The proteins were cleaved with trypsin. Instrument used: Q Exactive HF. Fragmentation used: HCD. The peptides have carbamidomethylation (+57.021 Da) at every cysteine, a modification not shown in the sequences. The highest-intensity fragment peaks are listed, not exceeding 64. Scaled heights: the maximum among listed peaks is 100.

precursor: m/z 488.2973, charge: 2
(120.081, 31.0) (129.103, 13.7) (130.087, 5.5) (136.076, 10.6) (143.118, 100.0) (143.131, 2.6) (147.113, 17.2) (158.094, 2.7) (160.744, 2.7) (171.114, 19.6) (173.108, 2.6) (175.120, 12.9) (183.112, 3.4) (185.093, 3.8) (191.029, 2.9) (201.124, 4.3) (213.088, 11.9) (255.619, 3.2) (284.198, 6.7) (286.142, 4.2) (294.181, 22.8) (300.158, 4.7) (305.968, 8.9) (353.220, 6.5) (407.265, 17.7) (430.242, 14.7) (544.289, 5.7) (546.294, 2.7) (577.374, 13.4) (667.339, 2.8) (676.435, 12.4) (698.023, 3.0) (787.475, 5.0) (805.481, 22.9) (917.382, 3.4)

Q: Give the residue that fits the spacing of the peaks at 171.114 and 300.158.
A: The spacing of 129.044 matches glutamate (E), whose residue mass is 129.043.

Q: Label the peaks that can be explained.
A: 147.11 -> y1, 294.18 -> y2, 407.27 -> y3, 577.37 -> y5, 676.44 -> y6, 805.48 -> y7, 171.11 -> b2, 300.16 -> b3, 129.10 -> y1-H2O, 130.09 -> y1-NH3, 787.48 -> y7-H2O, 143.12 -> a2, 284.20 -> int. GIL, 286.14 -> int. EVG, 120.08 -> F immonium

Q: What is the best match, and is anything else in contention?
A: GIEVGILFK
How sure: 99%

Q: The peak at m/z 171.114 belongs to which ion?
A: At m/z 171.114 the ion is b2, which denotes the first 2 residues (GI), charge 1+.